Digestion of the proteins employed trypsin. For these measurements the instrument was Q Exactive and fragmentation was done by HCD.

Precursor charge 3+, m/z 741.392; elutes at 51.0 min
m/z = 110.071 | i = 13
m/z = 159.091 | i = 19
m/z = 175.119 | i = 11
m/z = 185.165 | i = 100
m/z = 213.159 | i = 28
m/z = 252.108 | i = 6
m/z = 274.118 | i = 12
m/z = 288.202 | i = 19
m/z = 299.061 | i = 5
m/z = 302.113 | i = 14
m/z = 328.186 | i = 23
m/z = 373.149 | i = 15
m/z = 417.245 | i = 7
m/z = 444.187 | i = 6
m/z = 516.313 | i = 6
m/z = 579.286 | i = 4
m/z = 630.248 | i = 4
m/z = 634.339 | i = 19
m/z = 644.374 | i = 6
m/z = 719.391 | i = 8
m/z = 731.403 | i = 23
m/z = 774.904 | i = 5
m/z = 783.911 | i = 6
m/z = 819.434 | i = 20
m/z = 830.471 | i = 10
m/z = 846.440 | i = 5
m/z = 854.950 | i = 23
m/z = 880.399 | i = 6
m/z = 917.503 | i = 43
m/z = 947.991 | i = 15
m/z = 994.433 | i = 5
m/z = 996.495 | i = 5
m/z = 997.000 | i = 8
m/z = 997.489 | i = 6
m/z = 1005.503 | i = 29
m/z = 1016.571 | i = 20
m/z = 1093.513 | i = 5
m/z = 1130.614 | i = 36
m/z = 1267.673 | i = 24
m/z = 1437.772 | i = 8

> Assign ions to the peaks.
a2 at 185.165; y8 at 917.503; y10 at 1130.614; y18(2+) at 1005.503; b2 at 213.159; y11 at 1267.673; y6 at 731.403; y16(2+) at 854.950; b3 at 328.186; y9 at 1016.571; y15(2+) at 819.434; y2 at 288.202; y11(2+) at 634.339; W immonium at 159.091; y17(2+) at 947.991; int DWA at 373.149; int DW at 302.113; H immonium at 110.071; int DW-28 at 274.118; y1 at 175.119; y7 at 830.471; y13(2+) at 719.391; y13 at 1437.772; y18-18(2+)+i at 997.000; y3 at 417.245; y4 at 516.313; y14(2+) at 783.911; int HN at 252.108; int DWAA at 444.187; y5 at 644.374; y14-18(2+) at 774.904; y18-18(2+) at 996.495; y16-17(2+) at 846.440

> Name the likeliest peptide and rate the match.
VIDWAAEGLHNVSVSQVELR
Probability correct: 0.99

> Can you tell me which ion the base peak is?
The ion at m/z 185.165 is a2, corresponding to the first 2 residues (VI), charge 1+, minus CO.

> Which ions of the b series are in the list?
b2 and b3.

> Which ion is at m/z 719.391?
At m/z 719.391 the ion is y13(2+), which denotes the last 13 residues (GLHNVSVSQVELR), charge 2+.

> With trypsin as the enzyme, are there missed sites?
Missed cleavages: none.